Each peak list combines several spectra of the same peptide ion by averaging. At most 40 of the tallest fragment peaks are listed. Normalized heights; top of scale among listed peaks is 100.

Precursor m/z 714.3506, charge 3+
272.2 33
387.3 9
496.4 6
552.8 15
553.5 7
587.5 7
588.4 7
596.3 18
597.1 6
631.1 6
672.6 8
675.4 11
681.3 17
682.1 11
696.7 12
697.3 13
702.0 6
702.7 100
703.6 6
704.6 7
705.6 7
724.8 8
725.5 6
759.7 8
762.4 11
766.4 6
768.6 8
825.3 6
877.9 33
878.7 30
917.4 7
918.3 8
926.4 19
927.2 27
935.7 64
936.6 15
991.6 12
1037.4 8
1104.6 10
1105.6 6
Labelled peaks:
| m/z | ion |
|---|---|
| 272.2 | y2 +PR |
| 387.3 | y3 +D |
| 588.4 | y5 +NS |
| 675.4 | y6 +S |
| 762.4 | y7 +S |
| 1037.4 | y10 +SST |
| 991.6 | b9 |
| 496.4 | b9²⁺ |
| 1104.6 | b10 +I |
| 552.8 | b10²⁺ |
| 596.3 | b11²⁺ +S |
| 877.9 | b17²⁺ |
| 935.7 | b18²⁺ +D |
| 768.6 | b15-H2O²⁺ |
| 926.4 | b18-H2O²⁺ |
| 1105.6 | b10 isotope |
Likeliest peptide: (itraq8)-GATANSGGAISSTSSNSDPR
Est. probability: 90%
Runners-up: n/a
PTMs: an iTRAQ 8-plex tag on the N-terminus | Chemical formula: C77[13C]7H141N28[15N]O36 | Bond coverage: 8 of 19 | Protein match: Protein LPA3 (LPA3, Q8H0W0) | Location: 25-44 | Order not shown by the fragments: G1-A9, S12-T13, N16-S17, P19-R20

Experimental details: Biological source: Arabidopsis thaliana. For these spectra the fragmentation method was CID. Fragment m/z values are accurate only to about 0.5.